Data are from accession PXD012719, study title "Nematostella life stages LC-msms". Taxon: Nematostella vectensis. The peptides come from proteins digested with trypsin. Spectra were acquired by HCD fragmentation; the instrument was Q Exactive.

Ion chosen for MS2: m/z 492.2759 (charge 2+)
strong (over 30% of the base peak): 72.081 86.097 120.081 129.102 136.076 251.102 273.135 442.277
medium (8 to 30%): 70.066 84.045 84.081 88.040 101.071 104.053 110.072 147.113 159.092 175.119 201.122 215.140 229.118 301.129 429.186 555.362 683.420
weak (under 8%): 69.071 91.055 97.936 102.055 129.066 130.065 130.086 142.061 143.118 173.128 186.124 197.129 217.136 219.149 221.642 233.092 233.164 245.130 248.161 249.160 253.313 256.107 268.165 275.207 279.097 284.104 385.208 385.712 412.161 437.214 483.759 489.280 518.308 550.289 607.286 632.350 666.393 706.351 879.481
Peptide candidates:
* NWQIPLGR - 0.90
Precursor error: +2.4 ppm
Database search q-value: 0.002
Protein's organism: Nematostella vectensis
Explained peaks: 70.07 immonium P, 84.05 immonium Q-NH3, 86.10 immonium L/I, 101.07 immonium Q, 159.09 immonium W, 175.12 y1, 221.64 y4 2+, 268.17 int. PLG, 273.14 a2, 284.10 b2-NH3, 301.13 b2, 412.16 b3-NH3, 429.19 b3, 442.28 y4, 483.76 precursor-NH3 2+, 555.36 y5, 666.39 y6-NH3, 683.42 y6